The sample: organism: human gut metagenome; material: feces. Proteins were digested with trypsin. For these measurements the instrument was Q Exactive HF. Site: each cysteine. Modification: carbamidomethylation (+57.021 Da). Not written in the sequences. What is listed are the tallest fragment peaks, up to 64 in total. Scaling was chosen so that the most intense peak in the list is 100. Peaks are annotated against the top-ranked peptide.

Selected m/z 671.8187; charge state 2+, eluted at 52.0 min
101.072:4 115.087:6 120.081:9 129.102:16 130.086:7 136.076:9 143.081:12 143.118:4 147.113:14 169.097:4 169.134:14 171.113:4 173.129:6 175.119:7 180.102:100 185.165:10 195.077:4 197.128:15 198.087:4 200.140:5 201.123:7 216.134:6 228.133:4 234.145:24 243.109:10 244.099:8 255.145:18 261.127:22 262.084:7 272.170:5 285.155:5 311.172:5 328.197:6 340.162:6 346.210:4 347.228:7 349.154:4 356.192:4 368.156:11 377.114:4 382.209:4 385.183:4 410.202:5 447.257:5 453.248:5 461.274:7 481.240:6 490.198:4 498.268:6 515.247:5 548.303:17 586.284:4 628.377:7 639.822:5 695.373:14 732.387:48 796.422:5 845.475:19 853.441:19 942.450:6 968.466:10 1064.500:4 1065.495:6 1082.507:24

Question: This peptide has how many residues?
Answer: The peptide has 12 residues.

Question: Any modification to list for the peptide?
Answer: Yes, it carries oxidation on M2.

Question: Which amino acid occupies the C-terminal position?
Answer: That is lysine (K).

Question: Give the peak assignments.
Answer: 234.145 (y2) | 1082.507 (y10) | 261.127 (b2) | 853.441 (y8) | 548.303 (y5) | 129.102 (y1-H2O) | 197.128 (b2-CH4SO) | 147.113 (y1) | 695.373 (y6) | 968.466 (y9) | 120.081 (imm. F) | 347.228 (y3) | 130.086 (y1-NH3) | 461.274 (y4) | 216.134 (y2-H2O) | 1065.495 (y10-NH3) | 796.422 (y7) | 639.822 (prec-CH4SO^2+) | 311.172 (b3-CH4SO) | 1064.500 (y10-H2O) | 377.114 (internal M(+15.99)ND) | 490.198 (b4) | 349.154 (internal FSN)

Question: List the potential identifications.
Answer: LM(+15.99)NDGTFSNLSK
Posterior probability: 0.99